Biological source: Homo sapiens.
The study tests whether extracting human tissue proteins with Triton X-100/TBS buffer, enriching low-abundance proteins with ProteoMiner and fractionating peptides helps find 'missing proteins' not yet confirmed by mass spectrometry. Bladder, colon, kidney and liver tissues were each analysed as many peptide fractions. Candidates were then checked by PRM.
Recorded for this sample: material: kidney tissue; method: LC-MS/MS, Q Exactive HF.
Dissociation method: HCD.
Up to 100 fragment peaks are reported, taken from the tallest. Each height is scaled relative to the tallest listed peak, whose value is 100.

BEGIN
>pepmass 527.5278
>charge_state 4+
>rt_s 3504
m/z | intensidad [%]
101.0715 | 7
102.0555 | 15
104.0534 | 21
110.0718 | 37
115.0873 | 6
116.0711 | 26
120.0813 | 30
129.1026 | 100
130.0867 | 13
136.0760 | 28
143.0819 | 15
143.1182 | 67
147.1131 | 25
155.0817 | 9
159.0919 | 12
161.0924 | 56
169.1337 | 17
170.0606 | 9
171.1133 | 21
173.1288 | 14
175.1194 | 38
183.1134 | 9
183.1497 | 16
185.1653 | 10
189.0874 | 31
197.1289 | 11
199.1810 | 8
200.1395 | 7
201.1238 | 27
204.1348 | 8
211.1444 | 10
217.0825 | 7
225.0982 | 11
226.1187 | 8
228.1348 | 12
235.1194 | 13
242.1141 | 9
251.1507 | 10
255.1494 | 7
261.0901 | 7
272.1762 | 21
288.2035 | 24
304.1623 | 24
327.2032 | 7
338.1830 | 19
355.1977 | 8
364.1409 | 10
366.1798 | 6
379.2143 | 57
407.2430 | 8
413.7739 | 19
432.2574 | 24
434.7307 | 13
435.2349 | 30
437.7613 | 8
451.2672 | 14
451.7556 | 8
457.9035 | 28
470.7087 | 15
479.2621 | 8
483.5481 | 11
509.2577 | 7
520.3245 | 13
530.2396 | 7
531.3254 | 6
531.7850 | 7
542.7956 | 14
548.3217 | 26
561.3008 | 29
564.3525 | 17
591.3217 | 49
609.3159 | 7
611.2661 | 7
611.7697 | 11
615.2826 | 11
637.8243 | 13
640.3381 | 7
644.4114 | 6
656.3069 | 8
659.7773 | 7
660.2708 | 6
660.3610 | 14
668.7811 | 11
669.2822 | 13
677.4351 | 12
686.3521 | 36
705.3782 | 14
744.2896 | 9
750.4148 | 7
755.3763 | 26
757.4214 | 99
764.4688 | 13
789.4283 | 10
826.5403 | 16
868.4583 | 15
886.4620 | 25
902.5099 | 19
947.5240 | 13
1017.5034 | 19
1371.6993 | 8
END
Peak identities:
  175.1194 y1
  304.1623 y2
  432.2574 y3
  561.3008 y4
  757.4214 y6
  379.2143 y6(2+)
  886.4620 y7
  1017.5034 y8
  509.2577 y8(2+)
  609.3159 y10(2+)
  637.8243 y11(2+)
  1371.6993 y12
  686.3521 y12(2+)
  457.9035 y12(3+)
  640.3381 y17(3+)
  189.0874 b2
  868.4583 y7-H2O
  434.7307 y7-H2O(2+)
  161.0924 a2
  242.1141 internal PGS
  338.1830 internal ISH
  355.1977 internal LPGS
  435.2349 internal PISH
  451.2672 internal ISHL
  548.3217 internal PISHL
  615.2826 internal PGSLME
  102.0555 Imm-E
  104.0534 Imm-M
  110.0718 Imm-H
Likeliest peptide: TSPISHLPGSLMEPVEKER (99%)
Calculated mass: 2106.0779 Da
Precursor error: +2.0 ppm
Matched intensity: 41%
Organism: Homo sapiens
Neutral mass: 2106.082 Da